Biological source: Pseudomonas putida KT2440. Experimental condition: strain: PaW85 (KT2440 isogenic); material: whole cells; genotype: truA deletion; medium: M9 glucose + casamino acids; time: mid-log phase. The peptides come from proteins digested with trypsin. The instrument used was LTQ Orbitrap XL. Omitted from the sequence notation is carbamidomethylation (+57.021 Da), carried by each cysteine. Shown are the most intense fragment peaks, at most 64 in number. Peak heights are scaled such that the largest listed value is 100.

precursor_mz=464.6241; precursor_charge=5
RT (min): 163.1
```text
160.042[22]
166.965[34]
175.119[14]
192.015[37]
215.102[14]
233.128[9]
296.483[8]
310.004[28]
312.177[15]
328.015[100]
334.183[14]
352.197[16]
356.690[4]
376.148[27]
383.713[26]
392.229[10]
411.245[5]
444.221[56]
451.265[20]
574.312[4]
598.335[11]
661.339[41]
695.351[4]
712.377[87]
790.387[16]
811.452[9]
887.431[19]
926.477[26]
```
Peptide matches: {"ITHVFNVDMPYDPESYVHR": "secure, 99%"}
Modifications: none
Formula: C105H151N27O31S
Theoretical neutral mass: 2318.0790 Da
Error: +2.2 ppm
Backbone bonds with an ion: 13 of 18
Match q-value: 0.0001
Protein match: ATP-dependent RNA helicase DeaD (deaD, Q88LR1)
Residues: 314-332
Organism: Pseudomonas putida
Order not shown by the fragments: I1-H3, M9-D12
Assigned peaks:
712.377	b6
444.221	y7(2+)
661.339	y5
376.148	internal PYD
926.477	b8
451.265	b4
887.431	y7
790.387	y6
352.197	b3
312.177	y2
175.119	y1
215.102	internal VD
334.183	b3-H2O
598.335	b5
811.452	b7
296.483	y7(3+)
411.245	y3
356.690	b6(2+)
574.312	y4
695.351	b6-NH3